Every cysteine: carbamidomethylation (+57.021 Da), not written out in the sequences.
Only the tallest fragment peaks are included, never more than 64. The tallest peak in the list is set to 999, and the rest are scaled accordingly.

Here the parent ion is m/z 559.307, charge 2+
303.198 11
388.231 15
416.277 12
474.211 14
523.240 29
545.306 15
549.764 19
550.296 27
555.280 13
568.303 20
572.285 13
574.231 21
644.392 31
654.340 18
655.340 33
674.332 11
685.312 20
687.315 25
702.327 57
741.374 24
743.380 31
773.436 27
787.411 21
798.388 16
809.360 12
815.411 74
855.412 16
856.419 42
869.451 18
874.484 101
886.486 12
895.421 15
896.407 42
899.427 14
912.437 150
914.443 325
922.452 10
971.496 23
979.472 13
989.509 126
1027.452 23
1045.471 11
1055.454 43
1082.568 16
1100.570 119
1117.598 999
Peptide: KDTEVELVGK, probability 99%
PTMs: none | Intensity explained: 57% | Source protein: Elongation factor Tu (PDIGIT_LOCUS14500, A0A9W4UT17) | Location: 277-286 | Organism: Periconia digitata | Order taken from the database: V5-E6, V8-G9
Annotation: y3 303.198, y6 644.392, y7 773.436, y8 874.484, y9 989.509, b4 474.211, b6 702.327, b7 815.411, b9 971.496, b5-18 555.280, b7-17 798.388, a6 674.332, a7 787.411, precursor-18^2 550.296, precursor 1117.598
Likely also present: AMGNSSYLGSK, 2+, precursor 557.76. Ions: y6 654.340, y7 741.374, y8 855.412, y9 912.437

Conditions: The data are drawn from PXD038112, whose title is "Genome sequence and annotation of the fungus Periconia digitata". The sample was obtained from Periconia digitata. Sample conditions: strain: Y3 (CNCM I-4278); material: mycelium. The digestion used trypsin. Note that the instrument was timsTOF Pro.